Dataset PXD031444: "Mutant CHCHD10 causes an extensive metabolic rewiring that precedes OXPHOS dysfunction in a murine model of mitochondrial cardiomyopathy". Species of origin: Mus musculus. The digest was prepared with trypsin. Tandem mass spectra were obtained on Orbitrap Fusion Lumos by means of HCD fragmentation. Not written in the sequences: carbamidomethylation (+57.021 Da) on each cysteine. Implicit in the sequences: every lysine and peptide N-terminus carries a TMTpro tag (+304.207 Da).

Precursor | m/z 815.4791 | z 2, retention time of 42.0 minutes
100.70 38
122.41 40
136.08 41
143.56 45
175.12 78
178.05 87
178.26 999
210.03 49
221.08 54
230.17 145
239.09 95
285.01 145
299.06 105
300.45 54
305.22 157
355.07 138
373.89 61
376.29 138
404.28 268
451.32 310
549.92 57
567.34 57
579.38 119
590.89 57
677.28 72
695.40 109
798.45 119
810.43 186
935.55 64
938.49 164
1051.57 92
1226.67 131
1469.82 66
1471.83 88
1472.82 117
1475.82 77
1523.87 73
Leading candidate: VYQDQLQK, near certain
Modifications: only the fixed ones; Molecular formula: C61[13C]14H122N14[15N]4O21; Calculated mass: 1628.9383 Da; Precursor error: +3.3 ppm; Cleavages seen: 7 of 7; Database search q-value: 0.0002; Protein match: Torsin-1B (Tor1b, Q9ER41); Location: 153-160; Taxon: Mus musculus; Precursor neutral mass: 1628.944 Da; Stretches of unproven order: none
Interpreted peaks: 136.08 imm(Y), 305.22 whole tag, 376.29 a1, 404.28 b1, 451.32 y1, 567.34 b2, 579.38 y2, 695.40 b3, 810.43 b4, 935.55 y5, 938.49 b5, 1051.57 b6, 1226.67 y7